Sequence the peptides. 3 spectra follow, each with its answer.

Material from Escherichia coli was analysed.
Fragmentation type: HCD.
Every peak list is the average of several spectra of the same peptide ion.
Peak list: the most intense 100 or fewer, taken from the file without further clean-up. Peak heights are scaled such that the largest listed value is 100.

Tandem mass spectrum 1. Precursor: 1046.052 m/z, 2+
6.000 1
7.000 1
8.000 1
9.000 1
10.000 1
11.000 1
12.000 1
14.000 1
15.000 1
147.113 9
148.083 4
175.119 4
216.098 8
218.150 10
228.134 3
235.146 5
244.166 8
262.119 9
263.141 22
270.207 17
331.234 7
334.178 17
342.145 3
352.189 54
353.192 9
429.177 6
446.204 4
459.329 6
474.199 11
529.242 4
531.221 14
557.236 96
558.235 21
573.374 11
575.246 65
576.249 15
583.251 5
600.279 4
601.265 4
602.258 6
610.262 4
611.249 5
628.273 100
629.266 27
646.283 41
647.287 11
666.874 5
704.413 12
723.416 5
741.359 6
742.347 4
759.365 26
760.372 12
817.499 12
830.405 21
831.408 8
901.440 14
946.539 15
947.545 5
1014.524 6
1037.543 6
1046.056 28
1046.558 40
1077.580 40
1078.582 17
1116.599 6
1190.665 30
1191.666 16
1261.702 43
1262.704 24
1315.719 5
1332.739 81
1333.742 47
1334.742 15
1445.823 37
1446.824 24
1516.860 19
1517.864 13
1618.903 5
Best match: Q[Gln->pyro-Glu]TFNTAIAAIMELMNKLAK
Chance of being right: 99%
Explained intensity: 84%
Cleavages seen: 15 of 18
Order not shown by the fragments: Q1-N4
Peak annotations:
y1	147.11
int NT	216.10
y2	218.15
int FN	262.12
y3	331.23
b3-H2O	342.15
a4	446.20
y4	459.33
b4	474.20
b5-H2O	557.24
b5-H2O 13C	558.24
y5	573.37
b5	575.25
b5 13C	576.25
b6-H2O	628.27
b6-H2O 13C	629.27
b6	646.28
b6 13C	647.29
y12(2+)	666.87
y6	704.41
y13(2+)	723.42
b7-H2O	741.36
b7-NH3	742.35
b7	759.37
b7 13C	760.37
y7	817.50
b8	830.41
b8 13C	831.41
b9	901.44
y8	946.54
y8 13C	947.55
b10	1014.52
precursor-NH3(2+)	1037.54
precursor(2+)	1046.06
precursor(2+) 13C	1046.56
y9	1077.58
y9 13C	1078.58
y10	1190.67
y10 13C	1191.67
y11	1261.70
y11 13C	1262.70
y12-NH3	1315.72
y12	1332.74
y12 13C	1333.74
y12 13C2	1334.74
y13	1445.82
y13 13C	1446.82
y14	1516.86
y14 13C	1517.86

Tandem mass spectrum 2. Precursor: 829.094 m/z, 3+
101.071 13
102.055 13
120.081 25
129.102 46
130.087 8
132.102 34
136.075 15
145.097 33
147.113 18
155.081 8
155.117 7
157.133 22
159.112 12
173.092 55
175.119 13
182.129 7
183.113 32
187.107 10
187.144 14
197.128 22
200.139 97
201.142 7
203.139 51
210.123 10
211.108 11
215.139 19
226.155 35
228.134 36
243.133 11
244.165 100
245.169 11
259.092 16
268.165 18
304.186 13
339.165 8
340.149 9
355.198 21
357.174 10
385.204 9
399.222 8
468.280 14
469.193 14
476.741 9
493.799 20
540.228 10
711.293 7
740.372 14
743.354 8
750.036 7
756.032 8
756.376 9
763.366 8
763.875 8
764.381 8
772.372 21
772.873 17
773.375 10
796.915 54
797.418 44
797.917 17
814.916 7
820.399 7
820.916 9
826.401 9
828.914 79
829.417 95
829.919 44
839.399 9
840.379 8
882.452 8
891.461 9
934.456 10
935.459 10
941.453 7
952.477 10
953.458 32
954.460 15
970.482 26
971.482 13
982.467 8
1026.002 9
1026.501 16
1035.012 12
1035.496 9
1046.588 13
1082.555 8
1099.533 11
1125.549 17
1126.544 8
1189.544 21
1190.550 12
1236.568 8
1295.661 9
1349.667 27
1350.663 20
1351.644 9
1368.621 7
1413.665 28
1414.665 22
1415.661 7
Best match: QVEEAGDKLPADDKTAIESALTAL
Chance of being right: 99%
Explained intensity: 29%
Cleavages seen: 9 of 23
Order not shown by the fragments: Q1-V2, E4-L9, P10-D13, K14-I17, E18-A20
Peak annotations:
a1	101.07
immonium E	102.06
y1	132.10
a2	200.14
a2 13C	201.14
y2	203.14
b2-H2O	210.12
b2-NH3	211.11
b2	228.13
y3	304.19
b3-H2O	339.17
b3-NH3	340.15
b3	357.17
b4-NH3	469.19
b9-H2O(2+)	476.74
b5-NH3	540.23
b7-H2O	711.29
b16-NH3(2+)	826.40
b8-H2O	839.40
b8-NH3	840.38
b17-H2O(2+)	882.45
b17(2+)	891.46
b9-H2O	952.48
b9-NH3	953.46
b9-NH3 13C	954.46
b9	970.48
b9 13C	971.48
b20-H2O(2+)	1026.00
b20-NH3(2+)	1026.50
b20(2+)	1035.01
b20(2+) 13C	1035.50
b21-H2O(2+)	1082.56
b12-NH3	1236.57
b13	1368.62

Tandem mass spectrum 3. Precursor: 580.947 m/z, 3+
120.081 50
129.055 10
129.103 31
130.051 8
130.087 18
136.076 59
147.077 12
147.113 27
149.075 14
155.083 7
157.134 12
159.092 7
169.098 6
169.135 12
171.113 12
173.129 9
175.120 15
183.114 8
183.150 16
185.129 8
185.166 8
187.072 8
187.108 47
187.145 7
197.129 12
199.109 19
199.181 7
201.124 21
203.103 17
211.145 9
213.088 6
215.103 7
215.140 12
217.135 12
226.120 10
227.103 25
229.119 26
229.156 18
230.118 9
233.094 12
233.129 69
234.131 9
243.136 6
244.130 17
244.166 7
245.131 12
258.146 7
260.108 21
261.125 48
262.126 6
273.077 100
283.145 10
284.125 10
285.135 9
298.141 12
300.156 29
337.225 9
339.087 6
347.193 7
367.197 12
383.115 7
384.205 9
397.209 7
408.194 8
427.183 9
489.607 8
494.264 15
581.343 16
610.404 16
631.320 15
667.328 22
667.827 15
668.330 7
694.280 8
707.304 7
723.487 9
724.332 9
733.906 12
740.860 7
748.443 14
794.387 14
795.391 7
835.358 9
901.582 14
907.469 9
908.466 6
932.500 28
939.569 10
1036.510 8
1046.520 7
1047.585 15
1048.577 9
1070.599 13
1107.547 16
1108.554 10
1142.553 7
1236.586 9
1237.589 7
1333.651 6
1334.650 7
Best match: PYFPEAELYHFAEK
Chance of being right: 99%
Explained intensity: 37%
Cleavages seen: 11 of 13
Order not shown by the fragments: P1-Y2, A12-E13
Peak annotations:
immonium F	120.08
y1-H2O	129.10
y1-NH3	130.09
immonium Y	136.08
y1	147.11
a2	233.13
a2 13C	234.13
y2-H2O	258.15
b2	261.13
b2 13C	262.13
int PEA	298.14
y3	347.19
b3	408.19
int PEAE	427.18
y4	494.26
y5	631.32
y11(2+)	667.33
y11(2+) 13C	667.83
y11(2+) 13C2	668.33
b12-H2O(2+)	724.33
y12(2+)	740.86
y6	794.39
y6 13C	795.39
y7	907.47
y7 13C	908.47
y8	1036.51
y9	1107.55
y9 13C	1108.55
y10	1236.59
y10 13C	1237.59
y11	1333.65
y11 13C	1334.65